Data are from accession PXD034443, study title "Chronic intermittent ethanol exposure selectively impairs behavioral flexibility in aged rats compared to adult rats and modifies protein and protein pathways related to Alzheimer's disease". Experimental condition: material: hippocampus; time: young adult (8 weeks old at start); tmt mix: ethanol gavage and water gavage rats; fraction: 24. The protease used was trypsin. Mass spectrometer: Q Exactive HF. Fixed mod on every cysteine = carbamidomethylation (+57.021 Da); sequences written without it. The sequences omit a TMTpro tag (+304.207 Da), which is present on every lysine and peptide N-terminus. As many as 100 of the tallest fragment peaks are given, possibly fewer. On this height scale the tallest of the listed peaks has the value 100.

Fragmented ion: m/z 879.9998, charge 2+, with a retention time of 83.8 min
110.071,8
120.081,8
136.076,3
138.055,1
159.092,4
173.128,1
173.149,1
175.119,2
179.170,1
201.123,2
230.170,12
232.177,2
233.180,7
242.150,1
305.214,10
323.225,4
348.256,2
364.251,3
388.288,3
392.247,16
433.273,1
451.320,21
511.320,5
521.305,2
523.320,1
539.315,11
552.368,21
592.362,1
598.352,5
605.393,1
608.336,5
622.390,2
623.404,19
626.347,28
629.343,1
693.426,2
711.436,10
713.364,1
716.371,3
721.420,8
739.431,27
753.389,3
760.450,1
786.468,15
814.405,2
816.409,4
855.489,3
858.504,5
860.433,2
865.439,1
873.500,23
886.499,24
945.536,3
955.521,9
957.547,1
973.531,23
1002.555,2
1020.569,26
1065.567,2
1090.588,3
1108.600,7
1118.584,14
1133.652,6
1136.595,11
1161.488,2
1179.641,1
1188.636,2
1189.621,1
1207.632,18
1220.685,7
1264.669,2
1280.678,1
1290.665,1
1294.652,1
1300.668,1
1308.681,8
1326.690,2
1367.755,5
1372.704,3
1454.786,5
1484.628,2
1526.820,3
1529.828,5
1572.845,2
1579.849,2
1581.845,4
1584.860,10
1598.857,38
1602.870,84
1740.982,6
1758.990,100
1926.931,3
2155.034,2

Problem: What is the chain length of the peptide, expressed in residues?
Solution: It has 10 residues.

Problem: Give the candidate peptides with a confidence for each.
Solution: SFSIFSYATK (0.99)

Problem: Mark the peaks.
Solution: p 1758.990, b3 626.347, b4 739.431, y6 1020.569, b5 886.499, b6 973.531, y5 873.500, y1 451.320, y2 552.368, y3 623.404, b8 1207.632, b1 392.247, y4 786.468, b7-H2O 1118.584, b7 1136.595, b2 539.315, tag ion 305.214, a4 711.436, b6-H2O 955.521, b9 1308.681, b4-H2O 721.420, imm. F 120.081, a7 1108.600, y8 1220.685, y7 1133.652, y9 1367.755, b3-H2O 608.336, a3 598.352, a2 511.320, a5 858.504, imm. Y 136.076, y5-H2O 855.489, a6 945.536, a1 364.251, y6-H2O 1002.555, b2-H2O 521.305, internal-SI 201.123, internal-SI-CO 173.128, b8-H2O 1189.621, b9-H2O 1290.665, a8 1179.641, a9 1280.678, y3-H2O 605.393

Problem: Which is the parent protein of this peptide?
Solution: C-reactive protein (Crp, P48199), residues 65 to 74.

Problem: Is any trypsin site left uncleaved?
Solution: No.

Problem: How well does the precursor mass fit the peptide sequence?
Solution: Error in ppm: +0.1 (calculated m/z 879.9997).

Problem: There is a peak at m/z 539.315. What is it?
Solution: m/z: 539.315 | Ion: b2 | Description: the first 2 residues (SF), charge 1+